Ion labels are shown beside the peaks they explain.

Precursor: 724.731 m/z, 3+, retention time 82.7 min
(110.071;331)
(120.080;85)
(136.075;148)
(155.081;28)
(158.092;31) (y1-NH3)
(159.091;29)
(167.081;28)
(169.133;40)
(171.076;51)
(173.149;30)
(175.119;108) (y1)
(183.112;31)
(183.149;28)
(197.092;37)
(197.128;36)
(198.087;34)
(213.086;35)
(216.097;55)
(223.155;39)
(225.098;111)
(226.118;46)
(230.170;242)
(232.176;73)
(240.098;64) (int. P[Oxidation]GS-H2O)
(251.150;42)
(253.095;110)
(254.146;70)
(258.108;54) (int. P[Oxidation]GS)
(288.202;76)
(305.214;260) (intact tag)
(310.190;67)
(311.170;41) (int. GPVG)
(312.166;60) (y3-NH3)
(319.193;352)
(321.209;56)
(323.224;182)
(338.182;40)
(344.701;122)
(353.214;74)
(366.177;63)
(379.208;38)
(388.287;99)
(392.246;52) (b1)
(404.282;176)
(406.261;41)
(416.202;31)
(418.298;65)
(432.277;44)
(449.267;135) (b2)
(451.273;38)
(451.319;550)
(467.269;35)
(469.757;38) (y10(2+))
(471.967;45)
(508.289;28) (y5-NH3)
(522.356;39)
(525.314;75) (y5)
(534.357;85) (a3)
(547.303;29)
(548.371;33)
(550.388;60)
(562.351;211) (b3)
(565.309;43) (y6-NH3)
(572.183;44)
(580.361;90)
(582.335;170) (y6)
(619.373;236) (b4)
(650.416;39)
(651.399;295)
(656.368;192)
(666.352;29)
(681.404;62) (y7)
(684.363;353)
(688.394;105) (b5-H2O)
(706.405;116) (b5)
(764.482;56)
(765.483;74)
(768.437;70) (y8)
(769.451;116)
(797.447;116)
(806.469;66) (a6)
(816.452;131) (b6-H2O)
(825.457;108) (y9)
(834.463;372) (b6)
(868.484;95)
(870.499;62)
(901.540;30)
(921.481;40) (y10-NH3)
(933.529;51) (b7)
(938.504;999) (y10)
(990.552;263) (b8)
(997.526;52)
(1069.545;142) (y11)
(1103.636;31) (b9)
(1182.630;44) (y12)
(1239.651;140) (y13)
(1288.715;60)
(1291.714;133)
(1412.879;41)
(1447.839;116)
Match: [TMTpro]-SGLGSQVGLMP[Oxidation]GSVGPVGPR
P(correct): 0.99
Chemical formula: C87[13C]7H159N25[15N]2O29S
Calculated mass: 2171.1693 Da
Share of listed intensity explained: 42%
From protein: Collagen alpha-2(V) chain (Col5a2, Q3U962)
Taxon: Mus musculus
Residues the ladder does not order: P16-P19

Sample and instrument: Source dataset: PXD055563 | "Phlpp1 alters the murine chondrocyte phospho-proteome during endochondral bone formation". Taxonomy: Mus musculus. Recorded for this sample: material: chondrocytes; extract: total protein (unenriched); fraction: 08. Digestion was done with trypsin. Acquisition was done on Orbitrap Fusion Lumos.